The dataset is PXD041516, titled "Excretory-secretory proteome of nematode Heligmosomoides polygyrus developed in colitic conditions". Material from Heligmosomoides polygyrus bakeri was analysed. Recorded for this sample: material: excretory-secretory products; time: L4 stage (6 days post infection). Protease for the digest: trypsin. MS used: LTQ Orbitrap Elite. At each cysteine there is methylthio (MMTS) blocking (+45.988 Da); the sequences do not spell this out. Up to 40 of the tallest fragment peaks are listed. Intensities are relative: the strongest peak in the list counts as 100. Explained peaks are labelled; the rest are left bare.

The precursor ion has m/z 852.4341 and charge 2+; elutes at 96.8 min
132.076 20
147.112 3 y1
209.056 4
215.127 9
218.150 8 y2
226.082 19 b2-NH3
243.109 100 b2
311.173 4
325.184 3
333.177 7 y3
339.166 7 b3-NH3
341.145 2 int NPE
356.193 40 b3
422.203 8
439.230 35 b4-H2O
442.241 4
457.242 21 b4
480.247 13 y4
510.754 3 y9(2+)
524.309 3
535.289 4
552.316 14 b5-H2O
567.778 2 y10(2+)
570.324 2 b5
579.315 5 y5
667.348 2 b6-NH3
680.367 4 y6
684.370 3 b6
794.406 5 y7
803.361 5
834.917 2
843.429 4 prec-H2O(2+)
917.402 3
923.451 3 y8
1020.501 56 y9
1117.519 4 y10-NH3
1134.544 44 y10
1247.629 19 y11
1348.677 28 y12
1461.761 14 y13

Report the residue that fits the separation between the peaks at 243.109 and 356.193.
Measured gap 113.084 versus residue mass 113.084: a match to leucine or isoleucine (L/I).

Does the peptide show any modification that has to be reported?
Nope.

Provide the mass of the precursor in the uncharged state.
The neutral mass is 1702.854 Da, from (m/z − 1.00728) × 2.

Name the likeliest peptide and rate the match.
NQLTINPENTVFDAK
ID confidence: near certain